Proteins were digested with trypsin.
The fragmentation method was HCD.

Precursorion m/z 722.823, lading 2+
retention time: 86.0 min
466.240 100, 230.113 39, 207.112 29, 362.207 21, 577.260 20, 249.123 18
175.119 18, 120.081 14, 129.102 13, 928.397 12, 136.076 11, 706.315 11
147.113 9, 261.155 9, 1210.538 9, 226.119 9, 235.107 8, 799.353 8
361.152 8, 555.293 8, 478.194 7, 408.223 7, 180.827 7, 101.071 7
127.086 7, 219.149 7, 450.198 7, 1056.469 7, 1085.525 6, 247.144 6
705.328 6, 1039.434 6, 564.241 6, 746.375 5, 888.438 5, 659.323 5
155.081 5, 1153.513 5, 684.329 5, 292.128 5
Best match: SFGPQEDEFFNK
Est. probability: 0.99
Could also be: none
PTMs: none
Molecular formula: C66H89N15O22
Explained intensity: 36%
Bond coverage: 10 of 11
Measured neutral mass: 1443.631 Da
Order not shown by the fragments: S1-F2
Labelled peaks: 101.071: imm(Q), 120.081: imm(F), 129.102: y1-H2O, 147.113: y1, 207.112: a2, 235.107: b2, 261.155: y2, 292.128: b3, 408.223: y3, 555.293: y4, 577.260: y9++, 684.329: y5, 799.353: y6, 928.397: y7, 1039.434: y8-NH3, 1056.469: y8, 1153.513: y9, 1210.538: y10